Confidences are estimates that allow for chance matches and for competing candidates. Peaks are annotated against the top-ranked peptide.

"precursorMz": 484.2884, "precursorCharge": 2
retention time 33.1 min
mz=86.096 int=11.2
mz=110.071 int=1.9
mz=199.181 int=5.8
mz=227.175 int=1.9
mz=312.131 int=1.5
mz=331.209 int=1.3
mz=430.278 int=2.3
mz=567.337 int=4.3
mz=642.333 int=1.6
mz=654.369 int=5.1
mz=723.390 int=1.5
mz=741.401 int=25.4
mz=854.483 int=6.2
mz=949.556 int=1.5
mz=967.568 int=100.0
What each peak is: y3 +RGV 331.209, y4 +V 430.278, y5 +H 567.337, y6 +S 654.369, y7 +S 741.401, y8 +L 854.483, b2 +LL 227.175, y7-H2O 723.390, a2 199.181, p 967.568, int SSH 312.131, imm(L/I) 86.096, imm(H) 110.071
Proposed peptide: LLSSHVRGV
Estimated probability: 99%
Close rivals: none found
Chemical formula: C42H74N14O12; Precursor mass error: +1.2 ppm; Share of listed intensity explained: 98%; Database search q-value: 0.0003; Organism: Homo sapiens; Neutral mass: 966.562 Da

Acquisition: The sample was prepared from Homo sapiens. The sample: run type: fraction series; strain: SK-N-MC expressing HLA-A*02:01; material: cells; health: Ewing sarcoma; treatment: untreated; extract: HLA class I peptides (bb7.2 immunoprecipitation); fraction: 5. Sample preparation did not include digestion with a protease. Acquired on Orbitrap Fusion.